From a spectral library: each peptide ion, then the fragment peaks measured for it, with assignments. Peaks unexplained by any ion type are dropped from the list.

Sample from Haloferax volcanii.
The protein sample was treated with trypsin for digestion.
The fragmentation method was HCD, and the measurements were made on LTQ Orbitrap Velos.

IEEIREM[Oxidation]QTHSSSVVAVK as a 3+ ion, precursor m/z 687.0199
110.07	95	imm H
129.10	56	y1-H2O
130.09	77	y1-NH3
147.11	100	y1
215.14	28	a2
225.10	11	int(HS)
243.13	22	b2
246.18	40	y2
317.22	28	y3
372.18	11	b3
642.30	21	b10 2+
720.34	22	b12-H2O 2+
729.34	20	b12 2+
763.85	79	b13-H2O 2+
772.86	57	b13 2+
813.39	37	b14-H2O 2+
822.39	15	b14 2+
871.93	17	b15 2+
1082.54	16	b9-CH4SO
1146.55	21	b9
Probability: 0.99